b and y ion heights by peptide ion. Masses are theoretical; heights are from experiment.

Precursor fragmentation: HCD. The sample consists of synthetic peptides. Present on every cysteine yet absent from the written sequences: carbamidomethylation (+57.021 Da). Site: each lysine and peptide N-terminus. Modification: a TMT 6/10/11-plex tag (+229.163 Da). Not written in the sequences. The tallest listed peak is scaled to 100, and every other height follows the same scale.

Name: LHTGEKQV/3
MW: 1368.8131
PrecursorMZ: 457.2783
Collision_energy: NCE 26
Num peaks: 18
118.086 3 y1
240.660 26 b2²⁺
246.145 16 y2
291.184 39 b3²⁺
319.695 21 b4²⁺
343.254 16 b1
384.216 53 b5²⁺
395.237 5 y5²⁺
445.761 39 y6²⁺
480.313 90 b2
562.845 100 b6²⁺
581.361 5 b3
603.403 39 y3
626.874 11 b7²⁺
732.445 16 y4
767.425 5 b5
789.467 29 y5
890.514 5 y6

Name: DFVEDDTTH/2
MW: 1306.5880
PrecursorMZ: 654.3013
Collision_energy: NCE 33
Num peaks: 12
156.077 100 y1
257.124 22 y2
345.197 10 b1
358.172 5 y3
473.199 6 y4
492.266 13 b2
591.334 18 b3
720.377 16 b4
835.404 21 b5
950.430 47 b6
1051.478 20 b7
1152.526 18 b8

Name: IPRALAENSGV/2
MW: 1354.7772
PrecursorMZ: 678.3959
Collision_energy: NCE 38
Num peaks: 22
118.086 14 y1
175.108 21 y2
262.140 13 y3
343.254 100 b1
376.183 5 y4
390.768 9 b5²⁺
426.287 11 b6²⁺
440.307 2 b2
490.808 53 b7²⁺
547.830 49 b8²⁺
591.346 41 b9²⁺
596.408 4 b3
619.856 51 b10²⁺
667.445 2 b4
760.384 1 y8
780.529 4 b5
851.566 5 b6
916.485 1 y9
980.609 11 b7
1013.537 82 y10
1094.652 11 b8
1238.705 4 b10

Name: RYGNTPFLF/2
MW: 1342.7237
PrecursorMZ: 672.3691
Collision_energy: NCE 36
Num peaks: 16
166.086 17 y1
279.170 17 y2
360.703 7 b4²⁺
386.271 9 b1
411.227 21 b5²⁺
459.753 36 b6²⁺
523.292 2 y4
533.288 100 b7²⁺
549.335 2 b2
589.830 28 b8²⁺
606.356 3 b3
720.399 12 b4
821.447 18 b5
918.500 3 b6
1065.568 37 b7
1178.652 3 b8

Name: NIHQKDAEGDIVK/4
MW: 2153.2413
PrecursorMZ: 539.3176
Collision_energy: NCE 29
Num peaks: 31
238.176 4 y2²⁺
294.718 2 y3²⁺
297.682 3 b3²⁺
344.213 1 b1
360.562 4 b5³⁺
361.711 3 b4²⁺
376.276 43 y1
398.905 12 b6³⁺
422.584 9 b7³⁺
457.297 4 b2
465.598 22 b8³⁺
475.344 47 y2
484.605 7 b9³⁺
520.971 2 y10³⁺
522.947 100 b10³⁺
560.642 28 b11³⁺
566.658 2 y11³⁺
588.428 8 y3
593.665 6 b12³⁺
594.356 6 b3
597.853 4 b6²⁺
633.372 3 b7²⁺
697.893 6 b8²⁺
716.924 4 y9²⁺
726.404 3 b9²⁺
760.477 7 y5
780.953 3 y10²⁺
783.917 29 b10²⁺
840.459 8 b11²⁺
889.519 1 y6
960.556 1 y7

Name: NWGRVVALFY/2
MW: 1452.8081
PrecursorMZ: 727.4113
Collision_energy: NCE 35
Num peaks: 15
182.081 22 y1
329.150 53 y2
344.213 28 b1
421.745 11 b5²⁺
462.769 23 y8²⁺
471.280 29 b6²⁺
506.798 74 b7²⁺
530.292 9 b2
563.340 100 b8²⁺
636.874 55 b9²⁺
924.530 26 y8
941.552 5 b6
1012.589 19 b7
1110.609 15 y9
1125.673 15 b8

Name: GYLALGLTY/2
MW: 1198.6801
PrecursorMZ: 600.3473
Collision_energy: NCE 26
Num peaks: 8
182.081 13 y1
283.129 46 y2
563.339 5 b3
634.376 27 b4
747.460 26 b5
804.482 100 b6
917.566 66 b7
1018.613 6 b8

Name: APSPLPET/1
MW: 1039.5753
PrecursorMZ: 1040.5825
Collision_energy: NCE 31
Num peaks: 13
249.108 1 y2
301.207 90 b1
346.161 93 y3
398.260 13 b2
459.245 5 y4
485.292 76 b3
556.298 26 y5
582.345 4 b4
643.330 5 y6
695.429 100 b5
740.383 33 y7
792.482 1 b6
921.524 16 b7

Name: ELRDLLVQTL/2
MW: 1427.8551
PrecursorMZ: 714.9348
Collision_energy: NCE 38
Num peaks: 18
132.102 17 y1
233.150 29 y2
359.213 12 b1
361.208 5 y3
428.758 19 b5²⁺
472.297 3 b2
485.300 48 b6²⁺
534.834 47 b7²⁺
598.864 100 b8²⁺
628.398 4 b3
649.388 22 b9²⁺
743.425 10 b4
856.509 5 b5
957.573 2 y8
969.593 17 b6
1068.661 17 b7
1070.657 9 y9
1196.720 8 b8